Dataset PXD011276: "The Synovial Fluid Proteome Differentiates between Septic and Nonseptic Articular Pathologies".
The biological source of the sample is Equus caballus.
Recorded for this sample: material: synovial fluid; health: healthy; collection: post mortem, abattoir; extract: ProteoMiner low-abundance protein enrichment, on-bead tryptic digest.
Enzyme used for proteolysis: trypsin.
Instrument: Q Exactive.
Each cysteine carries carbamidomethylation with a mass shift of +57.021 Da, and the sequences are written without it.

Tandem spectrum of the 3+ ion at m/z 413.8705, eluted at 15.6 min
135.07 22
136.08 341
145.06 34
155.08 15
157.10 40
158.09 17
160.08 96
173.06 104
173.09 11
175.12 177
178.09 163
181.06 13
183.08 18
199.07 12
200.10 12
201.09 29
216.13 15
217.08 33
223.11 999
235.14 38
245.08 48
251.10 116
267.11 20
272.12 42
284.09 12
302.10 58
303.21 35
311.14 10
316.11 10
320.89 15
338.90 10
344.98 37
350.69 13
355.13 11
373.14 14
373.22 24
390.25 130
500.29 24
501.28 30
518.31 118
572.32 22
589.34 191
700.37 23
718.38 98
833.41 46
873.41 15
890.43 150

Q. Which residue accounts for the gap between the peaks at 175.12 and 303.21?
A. gap=128.09; residue=lysine (K); residue mass=128.09

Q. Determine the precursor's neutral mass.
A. The calculation (m/z − 1.00728) × 3 returns 1238.590 Da.

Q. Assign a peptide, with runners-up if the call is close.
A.
- SYVGDEAQSKR (secure, 99%)

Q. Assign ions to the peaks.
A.
mz,ion
175.12,y1
303.21,y2
390.25,y3
518.31,y4
589.34,y5
718.38,y6
833.41,y7
890.43,y8
251.10,b2
158.09,y1-NH3
373.22,y3-NH3
500.29,y4-H2O
501.28,y4-NH3
572.32,y5-NH3
700.37,y6-H2O
350.69,y6-H2O^2
873.41,y8-NH3
223.11,a2
145.06,GD-CO internal
157.10,VG internal
173.06,GD internal
173.09,EA-CO internal
183.08,EA-H2O internal
200.10,AQ internal
201.09,EA internal
216.13,SK internal
217.08,DE-CO internal
245.08,DE internal
272.12,VGD internal
284.09,GDE-H2O internal
302.10,GDE internal
316.11,DEA internal
373.14,GDEA internal
136.08,immonium Y